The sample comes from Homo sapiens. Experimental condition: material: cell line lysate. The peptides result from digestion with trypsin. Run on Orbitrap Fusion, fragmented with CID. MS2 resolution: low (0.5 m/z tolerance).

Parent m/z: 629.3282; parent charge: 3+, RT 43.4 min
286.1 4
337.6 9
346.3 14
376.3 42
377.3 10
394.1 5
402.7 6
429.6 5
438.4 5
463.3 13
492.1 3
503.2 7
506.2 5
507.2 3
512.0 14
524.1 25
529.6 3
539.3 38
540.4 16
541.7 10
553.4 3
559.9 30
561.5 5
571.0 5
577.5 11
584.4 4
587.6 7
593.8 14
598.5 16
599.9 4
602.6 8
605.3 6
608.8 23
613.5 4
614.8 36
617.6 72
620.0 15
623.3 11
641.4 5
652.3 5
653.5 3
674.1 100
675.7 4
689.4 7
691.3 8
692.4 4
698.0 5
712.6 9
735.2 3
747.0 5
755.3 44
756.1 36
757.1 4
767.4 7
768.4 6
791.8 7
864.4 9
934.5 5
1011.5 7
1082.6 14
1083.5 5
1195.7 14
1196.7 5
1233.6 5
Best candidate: TGEGFLC(cam)VFAINNSK(tmt) (prob. 99%)
Formula: C81[13C]4H133N20[15N]O25S
Precursor mass error: +1.1 ppm
Share of listed intensity explained: 30%
Backbone bonds with an ion: 10 of 14
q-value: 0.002
Source protein: GTPase NRas (NRAS, P01111)
Residues: 74-88
Stretches of unproven order: T1-F5
What each peak is: 346.3 y4++; 376.3 y1; 377.3 y1 M+1; 438.4 y6++; 463.3 y2; 492.1 b5; 506.2 b9++; 512.0 y7++; 541.7 b10++; 561.5 y8++; 577.5 y3; 598.5 b11++; 605.3 b6; 623.3 precursor-H2O+++; 641.4 y9++; 691.3 y4; 692.4 y4 M+1; 698.0 y10++; 712.6 b13++; 864.4 b8 or y13++; 1011.5 b9; 1082.6 b10; 1083.5 b10 M+1; 1195.7 b11; 1196.7 b11 M+1